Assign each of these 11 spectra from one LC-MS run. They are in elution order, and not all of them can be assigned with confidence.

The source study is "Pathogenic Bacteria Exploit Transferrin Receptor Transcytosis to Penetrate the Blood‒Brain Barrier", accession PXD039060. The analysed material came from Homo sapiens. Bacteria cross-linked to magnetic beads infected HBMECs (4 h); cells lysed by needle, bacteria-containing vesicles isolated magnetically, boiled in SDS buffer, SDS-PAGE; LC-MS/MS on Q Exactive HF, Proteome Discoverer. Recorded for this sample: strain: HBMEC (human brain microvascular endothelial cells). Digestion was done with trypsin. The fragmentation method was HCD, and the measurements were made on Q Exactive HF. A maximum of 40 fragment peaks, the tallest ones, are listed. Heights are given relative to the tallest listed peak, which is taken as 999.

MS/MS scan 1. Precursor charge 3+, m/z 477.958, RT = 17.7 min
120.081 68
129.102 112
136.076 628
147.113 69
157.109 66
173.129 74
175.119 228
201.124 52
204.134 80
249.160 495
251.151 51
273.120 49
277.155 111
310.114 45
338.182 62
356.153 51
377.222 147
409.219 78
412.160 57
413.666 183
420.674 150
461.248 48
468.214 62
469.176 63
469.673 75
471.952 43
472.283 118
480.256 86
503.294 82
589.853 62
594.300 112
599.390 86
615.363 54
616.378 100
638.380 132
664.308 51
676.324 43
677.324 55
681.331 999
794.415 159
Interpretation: RPPAAPSRPTIIR (85%)
Modifications: none | Formula: C63H110N22O16 | Protein: Dynamin-2 (DNM2, P50570)
Peaks accounted for: y(1)+ (175.119); y(12)++ (638.380); prec-NH3+++ (472.283); y(5)+ (599.390); y(1)-H2O+ (157.109); y(11)++ (589.853); prec-H2O+++ (471.952)

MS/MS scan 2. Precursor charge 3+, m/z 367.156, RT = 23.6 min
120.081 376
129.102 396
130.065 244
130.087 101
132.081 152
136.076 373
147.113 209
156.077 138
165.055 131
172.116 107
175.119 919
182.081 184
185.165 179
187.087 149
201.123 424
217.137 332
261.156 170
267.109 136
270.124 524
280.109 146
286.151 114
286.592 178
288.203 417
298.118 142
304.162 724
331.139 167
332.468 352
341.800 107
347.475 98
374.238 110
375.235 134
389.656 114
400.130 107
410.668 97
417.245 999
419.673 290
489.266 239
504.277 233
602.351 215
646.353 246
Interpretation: NFGDQPDIR with a calcium ion in place of two protons (+37.947 Da) (unlocalised) (40%)
Peaks accounted for: y(1)+ (175.119); y(2)+ (288.203); imm F (120.081); y(7)++ (419.673); y(7)-H2O++ (410.668)

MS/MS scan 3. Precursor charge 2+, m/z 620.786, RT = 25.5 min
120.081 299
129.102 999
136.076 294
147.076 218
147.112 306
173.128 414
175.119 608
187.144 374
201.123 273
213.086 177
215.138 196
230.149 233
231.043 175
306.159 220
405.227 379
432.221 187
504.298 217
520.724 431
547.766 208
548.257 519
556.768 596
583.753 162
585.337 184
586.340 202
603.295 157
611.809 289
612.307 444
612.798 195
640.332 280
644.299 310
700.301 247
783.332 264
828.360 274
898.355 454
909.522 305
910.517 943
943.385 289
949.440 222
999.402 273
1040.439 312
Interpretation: QYSFAPDGEAR (65%)
Peaks accounted for: y(1)+ (175.119); y(6)+ (644.299); imm F (120.081); imm Y (136.076); y(9)+ (949.440); y(4)+ (432.221)

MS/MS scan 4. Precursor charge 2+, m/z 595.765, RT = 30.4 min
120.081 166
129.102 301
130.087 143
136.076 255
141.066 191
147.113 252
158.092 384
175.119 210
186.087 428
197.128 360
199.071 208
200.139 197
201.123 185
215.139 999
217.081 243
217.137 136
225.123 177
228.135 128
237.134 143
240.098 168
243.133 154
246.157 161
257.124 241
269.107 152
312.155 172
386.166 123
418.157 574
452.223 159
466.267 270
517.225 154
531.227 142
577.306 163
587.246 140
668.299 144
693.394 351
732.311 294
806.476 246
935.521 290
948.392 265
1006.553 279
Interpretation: ELSESQVHMM (80%)
Peaks accounted for: a(2)+ (215.139); y(3)+ (418.157); y(6)+ (732.311); y(8)+ (948.392); b(2)-H2O+ (225.123); b(3)-H2O+ (312.155); int(SQVH) (452.223); b(2)+ (243.133); y(4)+ (517.225); prec-NH3++ (587.246)

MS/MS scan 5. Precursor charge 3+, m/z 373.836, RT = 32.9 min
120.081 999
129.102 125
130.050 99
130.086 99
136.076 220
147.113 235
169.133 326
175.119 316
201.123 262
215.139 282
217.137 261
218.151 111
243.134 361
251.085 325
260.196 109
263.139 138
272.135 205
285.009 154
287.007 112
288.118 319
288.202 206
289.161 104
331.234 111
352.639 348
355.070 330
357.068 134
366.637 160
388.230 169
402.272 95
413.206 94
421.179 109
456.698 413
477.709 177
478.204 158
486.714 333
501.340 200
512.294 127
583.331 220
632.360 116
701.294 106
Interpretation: FAFQAEVNR, carrying a calcium ion in place of two protons (+37.947 Da) at an undetermined site (90%)
Protein: Endoplasmin (HSP90B1, P14625)
Peaks accounted for: imm F (120.081); y(8)++ (486.714); y(1)+ (175.119); y(2)-NH3+ (272.135); y(8)-H2O++ (477.709); y(3)+ (388.230); y(8)-NH3++ (478.204); y(2)+ (289.161)

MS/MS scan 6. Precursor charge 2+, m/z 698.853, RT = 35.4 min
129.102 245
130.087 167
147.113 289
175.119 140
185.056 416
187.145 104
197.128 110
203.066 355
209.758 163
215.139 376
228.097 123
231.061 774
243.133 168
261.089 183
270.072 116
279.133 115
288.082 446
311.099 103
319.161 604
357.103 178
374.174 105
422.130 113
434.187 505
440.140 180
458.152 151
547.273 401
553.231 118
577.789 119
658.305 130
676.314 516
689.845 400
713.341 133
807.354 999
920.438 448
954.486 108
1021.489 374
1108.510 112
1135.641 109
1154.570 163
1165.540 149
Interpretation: ELAEQLGLSTGEK, carrying a sodium ion in place of a proton (+21.982 Da) at an undetermined site (40%)
Peaks accounted for: prec-H2O++ (689.845); a(2)+ (215.139); y(1)+ (147.113); y(1)-H2O+ (129.102); b(2)+ (243.133); y(1)-NH3+ (130.087); y(11)+ (1154.570); y(7)+ (713.341); y(11)++ (577.789); y(9)+ (954.486)

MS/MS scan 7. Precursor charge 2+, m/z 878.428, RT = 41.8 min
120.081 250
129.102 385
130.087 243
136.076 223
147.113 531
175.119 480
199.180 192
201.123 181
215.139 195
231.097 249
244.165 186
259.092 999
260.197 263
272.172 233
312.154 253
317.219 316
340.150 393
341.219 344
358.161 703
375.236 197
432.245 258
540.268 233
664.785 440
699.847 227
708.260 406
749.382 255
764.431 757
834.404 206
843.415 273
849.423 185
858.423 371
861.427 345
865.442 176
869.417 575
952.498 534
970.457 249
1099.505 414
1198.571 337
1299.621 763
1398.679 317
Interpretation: EEVVTVETWQEGSLK with a sodium ion in place of a proton (+21.982 Da) (unlocalised) (90%)
Protein: Glutathione S-transferase P (GSTP1, P09211)
Peaks accounted for: b(2)+ (259.092); y(11)+ (1299.621); b(3)+ (358.161); y(7)+ (869.417); y(1)+ (147.113); y(9)+ (1099.505); b(3)-H2O+ (340.150); y(1)-H2O+ (129.102); y(10)+ (1198.571); y(12)+ (1398.679); y(2)+ (260.197); y(13)++ (749.382); y(8)+ (970.457); a(2)+ (231.097); y(1)-NH3+ (130.087); b(5)-H2O+ (540.268); y(12)++ (699.847); int(VT) (201.123)

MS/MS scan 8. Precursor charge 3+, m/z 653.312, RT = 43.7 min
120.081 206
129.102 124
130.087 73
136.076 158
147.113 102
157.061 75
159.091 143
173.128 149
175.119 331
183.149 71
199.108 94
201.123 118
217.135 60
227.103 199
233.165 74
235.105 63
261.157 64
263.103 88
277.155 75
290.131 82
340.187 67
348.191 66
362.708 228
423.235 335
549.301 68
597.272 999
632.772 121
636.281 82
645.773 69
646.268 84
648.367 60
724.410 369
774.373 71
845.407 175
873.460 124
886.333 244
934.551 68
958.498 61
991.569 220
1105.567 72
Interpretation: SDPELGVEEEPFHTIMK (60%)
Peaks accounted for: imm F (120.081); y(1)-H2O+ (129.102); y(7)+ (873.460); y(1)+ (147.113); y(1)-NH3+ (130.087)

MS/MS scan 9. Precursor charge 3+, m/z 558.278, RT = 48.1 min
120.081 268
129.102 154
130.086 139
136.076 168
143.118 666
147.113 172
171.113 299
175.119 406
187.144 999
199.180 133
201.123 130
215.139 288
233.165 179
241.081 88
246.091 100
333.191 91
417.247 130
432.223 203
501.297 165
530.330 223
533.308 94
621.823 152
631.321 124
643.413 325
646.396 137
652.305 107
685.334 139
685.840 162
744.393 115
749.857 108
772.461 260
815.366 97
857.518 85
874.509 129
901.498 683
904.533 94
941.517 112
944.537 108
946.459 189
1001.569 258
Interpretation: EERQEEDNLLIER (90%)
Modifications: none | Formula: C68H113N21O28 | Protein: Protein timeless homolog (TIMELESS, Q9UNS1)
Peaks accounted for: y(1)+ (175.119); y(5)+ (643.413); y(4)+ (530.330); b(11)++ isotope (685.840); b(11)++ (685.334); y(3)+ (417.247); b(12)++ (749.857); b(2)-H2O+ (241.081)

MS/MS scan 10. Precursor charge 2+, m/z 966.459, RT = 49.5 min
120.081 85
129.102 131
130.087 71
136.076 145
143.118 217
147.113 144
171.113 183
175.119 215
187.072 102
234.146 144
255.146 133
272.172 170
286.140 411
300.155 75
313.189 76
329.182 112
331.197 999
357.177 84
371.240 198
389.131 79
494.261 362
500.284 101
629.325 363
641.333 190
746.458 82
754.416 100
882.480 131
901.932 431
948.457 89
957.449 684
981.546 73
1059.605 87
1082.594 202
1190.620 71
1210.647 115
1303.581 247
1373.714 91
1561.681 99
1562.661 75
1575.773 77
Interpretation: not identified

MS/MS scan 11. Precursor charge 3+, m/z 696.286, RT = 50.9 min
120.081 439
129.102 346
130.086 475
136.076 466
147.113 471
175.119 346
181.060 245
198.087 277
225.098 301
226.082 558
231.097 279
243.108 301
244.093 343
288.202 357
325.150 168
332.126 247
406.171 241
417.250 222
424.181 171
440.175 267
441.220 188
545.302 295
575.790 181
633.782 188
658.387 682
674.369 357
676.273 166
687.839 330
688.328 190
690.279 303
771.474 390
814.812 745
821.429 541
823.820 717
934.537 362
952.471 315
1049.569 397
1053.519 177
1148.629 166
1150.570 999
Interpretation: no reliable match